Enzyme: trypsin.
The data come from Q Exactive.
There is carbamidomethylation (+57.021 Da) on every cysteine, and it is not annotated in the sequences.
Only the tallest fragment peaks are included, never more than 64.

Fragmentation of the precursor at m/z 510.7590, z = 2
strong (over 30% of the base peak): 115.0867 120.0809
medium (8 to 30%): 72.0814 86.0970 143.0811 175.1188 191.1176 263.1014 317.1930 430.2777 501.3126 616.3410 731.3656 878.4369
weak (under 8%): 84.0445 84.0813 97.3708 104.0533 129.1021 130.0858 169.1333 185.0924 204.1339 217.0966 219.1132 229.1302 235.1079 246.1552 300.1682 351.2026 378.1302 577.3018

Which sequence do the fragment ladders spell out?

Converting the precursor at m/z 510.7590 (2+) to neutral mass gives 1019.503 Da.

y-ion ladder, read starting at the C-terminus, from H2O plus a proton (19.018):
y1 175.1188: +156.1010 = R
y2 246.1552: +71.0364 = A
y3 317.1930: +71.0378 = A
y4 430.2777: +113.0847 = L/I
y5 501.3126: +71.0349 = A
y6 616.3410: +115.0284 = D
y7 731.3656: +115.0246 = D
y8 878.4369: +147.0713 = F
Taking the last y ion from MH+ leaves 142.07 = a gap consistent with A + A

So far the sequence reads [142.07]FDDALAAR, with masses in place of the unread parts. Leu and Ile weigh the same, so both are written L.

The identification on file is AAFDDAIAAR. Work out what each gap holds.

Gap 142.07 -> AA (142.074)
Peptide mass: 1019.504 Da (calculated).

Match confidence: 0.99
Peak labels: y1 +R (175.12) | y2 +A (246.16) | y3 +A (317.19) | y4 +I (430.28) | y5 +A (501.31) | y6 +D (616.34) | y7 +D (731.37) | y8 +F (878.44) | b2 +AA (143.08) | y2-NH3 (229.13) | y3-NH3 (300.17) | a2 (115.09) | internal-AF-CO (191.12) | internal-AF (219.11) | internal-FD-CO (235.11) | internal-FD (263.10) | internal-FDD (378.13) | L/I immonium (86.10) | F immonium (120.08)